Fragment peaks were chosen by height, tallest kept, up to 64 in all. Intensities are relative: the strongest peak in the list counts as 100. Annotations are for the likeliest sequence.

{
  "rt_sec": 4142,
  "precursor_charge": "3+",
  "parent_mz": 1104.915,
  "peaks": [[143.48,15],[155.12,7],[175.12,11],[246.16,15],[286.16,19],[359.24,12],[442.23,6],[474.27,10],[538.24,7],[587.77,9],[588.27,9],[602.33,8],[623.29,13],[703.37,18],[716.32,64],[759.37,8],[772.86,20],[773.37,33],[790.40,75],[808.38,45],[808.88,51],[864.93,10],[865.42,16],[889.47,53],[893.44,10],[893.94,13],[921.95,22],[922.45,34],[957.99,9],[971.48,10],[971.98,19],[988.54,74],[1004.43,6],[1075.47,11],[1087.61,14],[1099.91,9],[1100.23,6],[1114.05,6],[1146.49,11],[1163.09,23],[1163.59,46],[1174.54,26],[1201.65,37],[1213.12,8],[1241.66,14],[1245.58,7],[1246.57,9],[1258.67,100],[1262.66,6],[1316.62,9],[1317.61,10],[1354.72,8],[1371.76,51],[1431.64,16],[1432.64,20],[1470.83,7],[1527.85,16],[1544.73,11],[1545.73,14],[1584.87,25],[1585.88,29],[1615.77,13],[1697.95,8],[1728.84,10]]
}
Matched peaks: -
Peptide candidates: none found

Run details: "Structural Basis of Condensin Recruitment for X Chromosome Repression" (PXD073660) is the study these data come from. The origin of the sample is Caenorhabditis elegans. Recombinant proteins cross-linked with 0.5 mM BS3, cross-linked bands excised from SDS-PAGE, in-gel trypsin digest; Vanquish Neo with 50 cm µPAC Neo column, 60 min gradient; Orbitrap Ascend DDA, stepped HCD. The sample: treatment: BS3 cross-linking; dose: 0.5 mM BS3; extract: in-gel trypsin digest of cross-linked bands. Protein digestion was performed with trypsin. Measurements were performed with Orbitrap Ascend as the instrument.